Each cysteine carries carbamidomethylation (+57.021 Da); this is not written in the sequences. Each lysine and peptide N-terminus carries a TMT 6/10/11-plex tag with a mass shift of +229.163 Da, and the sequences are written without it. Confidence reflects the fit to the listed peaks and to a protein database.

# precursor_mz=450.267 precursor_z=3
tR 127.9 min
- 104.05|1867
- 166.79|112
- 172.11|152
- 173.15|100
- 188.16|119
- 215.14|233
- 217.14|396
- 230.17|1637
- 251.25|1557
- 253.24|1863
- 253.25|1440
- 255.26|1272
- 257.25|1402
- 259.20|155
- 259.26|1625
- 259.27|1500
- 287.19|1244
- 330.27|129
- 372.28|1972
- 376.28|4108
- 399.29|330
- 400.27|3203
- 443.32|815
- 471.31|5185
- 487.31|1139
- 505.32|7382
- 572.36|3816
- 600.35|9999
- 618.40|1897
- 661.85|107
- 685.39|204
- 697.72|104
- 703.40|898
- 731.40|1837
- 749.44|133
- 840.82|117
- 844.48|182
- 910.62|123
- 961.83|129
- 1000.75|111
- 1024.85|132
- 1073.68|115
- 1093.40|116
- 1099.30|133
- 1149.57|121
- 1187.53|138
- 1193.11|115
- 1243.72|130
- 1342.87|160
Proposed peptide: GIAEMLEK
Chance of being right: 0.99
Chemical formula: C54[13C]8H107N11[15N]2O17S
Theoretical neutral mass: 1347.7838 Da
Bonds covered: 7 of 7
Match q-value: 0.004
Source protein: Uncharacterized protein (MGAL_10B060635, A0A8B6GB76)
Residues: 46-53
Precursor neutral mass: 1347.779 Da
Marked peaks: b4 at 600.35 | y2 at 505.32 | b3 at 471.31 | y1 at 376.28 | a4 at 572.36 | b2 at 400.27 | a2 at 372.28 | y3 at 618.40 | M immonium at 104.05 | b5 at 731.40 | cleaved tag at 230.17 | b1 at 287.19 | y2-H2O at 487.31 | a5 at 703.40 | a3 at 443.32 | b6 at 844.48 | a1 at 259.20 | y4 at 749.44

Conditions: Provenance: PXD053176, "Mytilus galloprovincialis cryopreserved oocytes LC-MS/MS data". The sample material stems from Mytilus galloprovincialis. Protein digestion was performed with trypsin. Analysis was carried out on LTQ Orbitrap Elite.